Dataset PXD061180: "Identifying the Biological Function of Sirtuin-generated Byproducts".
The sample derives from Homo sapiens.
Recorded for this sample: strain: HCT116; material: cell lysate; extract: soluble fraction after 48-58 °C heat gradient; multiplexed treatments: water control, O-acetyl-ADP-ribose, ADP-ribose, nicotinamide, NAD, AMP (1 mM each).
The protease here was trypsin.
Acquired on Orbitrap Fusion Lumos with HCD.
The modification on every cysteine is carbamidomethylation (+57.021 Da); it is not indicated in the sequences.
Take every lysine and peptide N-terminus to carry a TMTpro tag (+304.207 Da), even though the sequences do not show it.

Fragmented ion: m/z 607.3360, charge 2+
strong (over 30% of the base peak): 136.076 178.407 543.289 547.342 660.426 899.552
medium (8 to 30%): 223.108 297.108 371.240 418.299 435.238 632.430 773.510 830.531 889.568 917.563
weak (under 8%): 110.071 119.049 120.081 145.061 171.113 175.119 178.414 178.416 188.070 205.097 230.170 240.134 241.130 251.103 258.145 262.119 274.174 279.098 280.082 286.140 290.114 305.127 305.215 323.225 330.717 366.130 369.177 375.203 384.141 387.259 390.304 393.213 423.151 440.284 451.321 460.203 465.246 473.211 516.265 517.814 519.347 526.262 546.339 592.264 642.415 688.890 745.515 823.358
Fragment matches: y2 (297.108), y3 (384.141), b1 (418.299), b2 (547.342), b3 (660.426), b4 (773.510), b5 (830.531), b6 (917.563), y2-H2O (279.098), y3-H2O (366.130), y4-H2O (423.151), b3-H2O (642.415), b6-H2O (899.552), a1 (390.304), a2 (519.347), a3 (632.430), a4 (745.515), a6 (889.568), GS internal (145.061), LG internal (171.113), SY-CO internal (223.108), LGS-H2O internal (240.134), SY internal (251.103), LGS internal (258.145), immonium Y (136.076), whole tag (305.215)
Candidates:
* IELLGSYD, probability 0.99
Formula: C49[13C]7H89N9[15N]2O18
Calculated monoisotopic mass: 1212.6563 Da
Share of listed intensity explained: 67%
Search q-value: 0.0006
Species: Homo sapiens